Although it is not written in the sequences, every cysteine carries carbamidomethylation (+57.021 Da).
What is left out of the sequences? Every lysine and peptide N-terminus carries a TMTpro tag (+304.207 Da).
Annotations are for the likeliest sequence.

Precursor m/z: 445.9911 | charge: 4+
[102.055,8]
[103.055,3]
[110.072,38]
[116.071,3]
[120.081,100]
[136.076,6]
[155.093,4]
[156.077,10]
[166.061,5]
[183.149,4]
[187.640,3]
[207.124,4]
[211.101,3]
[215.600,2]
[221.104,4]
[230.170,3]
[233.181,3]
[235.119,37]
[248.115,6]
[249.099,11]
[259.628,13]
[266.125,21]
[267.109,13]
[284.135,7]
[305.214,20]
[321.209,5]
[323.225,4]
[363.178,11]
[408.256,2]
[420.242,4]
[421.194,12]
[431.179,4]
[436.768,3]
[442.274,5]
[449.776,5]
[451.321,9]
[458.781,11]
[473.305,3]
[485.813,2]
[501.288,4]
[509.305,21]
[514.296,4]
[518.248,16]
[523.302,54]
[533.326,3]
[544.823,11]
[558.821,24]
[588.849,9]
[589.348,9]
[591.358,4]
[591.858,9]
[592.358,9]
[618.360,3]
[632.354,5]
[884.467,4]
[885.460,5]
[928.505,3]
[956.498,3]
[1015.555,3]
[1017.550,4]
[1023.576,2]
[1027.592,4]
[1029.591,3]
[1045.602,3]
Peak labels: 102.055 is Imm-E | 110.072 is Imm-H | 120.081 is Imm-F | 156.077 is y1 | 207.124 is int(PH-CO) | 211.101 is y3++ | 235.119 is int(PH) | 259.628 is y4++ | 266.125 is y2-H2O | 267.109 is y2-NH3 | 284.135 is y2 | 305.214 is tag ion | 363.178 is int(PHQ) | 408.256 is b5++ | 421.194 is y3 | 449.776 is b6-H2O++ | 458.781 is b6++ | 514.296 is b7-H2O++ | 518.248 is y4 | 523.302 is b7++ | 558.821 is b8++ | 632.354 is b9++ | 1027.592 is b7-H2O | 1045.602 is b7
Likeliest peptide: RIPGSTEAFPHQH
How sure: very strong, 99%
Modifications: only the fixed ones
Chemical formula: C73[13C]7H122N22[15N]2O22
Precursor error: +0.7 ppm
Explained intensity: 68%
Cleavages seen: 8 of 12
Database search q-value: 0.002
Protein match: Paired amphipathic helix protein Sin3a (SIN3A, Q96ST3)
Protein positions: 19-31
Species: Homo sapiens
Neutral mass: 1779.935 Da
Order not fixed by the main ion series: R1-S5

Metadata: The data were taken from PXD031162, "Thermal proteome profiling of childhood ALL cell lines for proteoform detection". The sample is from Homo sapiens. Conditions of this sample: material: cells; health: childhood B cell precursor acute lymphoblastic leukemia; extract: soluble protein after heat treatment; fraction: 55. Proteins were cut into peptides with trypsin. Acquisition details: instrument Q Exactive HF, fragmentation HCD.